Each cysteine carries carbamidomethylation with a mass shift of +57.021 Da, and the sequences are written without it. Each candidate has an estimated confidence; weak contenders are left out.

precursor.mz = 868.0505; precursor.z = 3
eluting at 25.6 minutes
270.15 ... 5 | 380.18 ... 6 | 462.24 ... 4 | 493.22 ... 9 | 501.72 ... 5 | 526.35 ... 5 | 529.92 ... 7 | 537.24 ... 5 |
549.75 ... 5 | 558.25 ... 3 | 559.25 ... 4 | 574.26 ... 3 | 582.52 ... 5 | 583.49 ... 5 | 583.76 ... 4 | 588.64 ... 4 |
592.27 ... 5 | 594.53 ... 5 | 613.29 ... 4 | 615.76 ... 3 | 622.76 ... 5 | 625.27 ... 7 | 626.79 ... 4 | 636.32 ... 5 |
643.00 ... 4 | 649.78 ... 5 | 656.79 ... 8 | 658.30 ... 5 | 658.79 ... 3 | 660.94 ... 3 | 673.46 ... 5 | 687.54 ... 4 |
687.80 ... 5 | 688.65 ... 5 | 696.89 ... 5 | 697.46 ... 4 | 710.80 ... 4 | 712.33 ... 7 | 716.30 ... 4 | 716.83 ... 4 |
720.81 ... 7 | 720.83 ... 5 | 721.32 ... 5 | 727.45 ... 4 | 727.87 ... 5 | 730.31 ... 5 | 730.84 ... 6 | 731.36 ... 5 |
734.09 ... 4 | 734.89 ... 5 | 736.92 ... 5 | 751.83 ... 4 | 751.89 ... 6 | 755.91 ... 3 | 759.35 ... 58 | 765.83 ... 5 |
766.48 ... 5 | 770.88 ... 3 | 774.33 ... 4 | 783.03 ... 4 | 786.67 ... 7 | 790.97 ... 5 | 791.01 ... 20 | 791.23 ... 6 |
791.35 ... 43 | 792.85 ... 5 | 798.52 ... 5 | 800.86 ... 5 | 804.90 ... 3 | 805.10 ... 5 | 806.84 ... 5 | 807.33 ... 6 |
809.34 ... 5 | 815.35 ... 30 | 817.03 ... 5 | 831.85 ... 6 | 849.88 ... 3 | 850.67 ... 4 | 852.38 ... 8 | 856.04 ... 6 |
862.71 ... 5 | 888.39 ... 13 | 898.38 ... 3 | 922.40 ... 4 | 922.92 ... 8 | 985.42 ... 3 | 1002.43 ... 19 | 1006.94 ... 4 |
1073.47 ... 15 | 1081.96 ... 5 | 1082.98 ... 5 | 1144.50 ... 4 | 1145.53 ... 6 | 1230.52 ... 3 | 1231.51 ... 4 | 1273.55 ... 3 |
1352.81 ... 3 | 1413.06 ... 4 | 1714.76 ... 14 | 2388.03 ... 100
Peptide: VDPEGTENKEETEAANEPAEGEEK
Conf.: fairly high
Backbone bonds with an ion: 8 of 23 | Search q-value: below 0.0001 | Source protein: Neutral alpha-glucosidase AB (GANAB, A0A674D071) | Residues: 207-230 | Neutral mass: 2601.130 Da
Identified fragments: y7 at 759.35, y7++ at 380.18, y8 at 888.39, y9 at 1002.43, y9++ at 501.72, y10 at 1073.47, y10++ at 537.24, y11 at 1144.50, y12 at 1273.55, y13++ at 687.80, y22 at 2388.03, b15++ at 800.86, b17++ at 922.40, y9-NH3 at 985.42, b12-NH3++ at 656.79, b13-H2O++ at 720.81

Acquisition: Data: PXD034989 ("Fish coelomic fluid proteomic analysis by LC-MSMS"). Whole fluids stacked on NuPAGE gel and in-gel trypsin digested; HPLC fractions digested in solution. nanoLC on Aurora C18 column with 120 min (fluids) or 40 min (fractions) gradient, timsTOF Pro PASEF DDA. Protease: trypsin. Analysis was carried out on timsTOF Pro.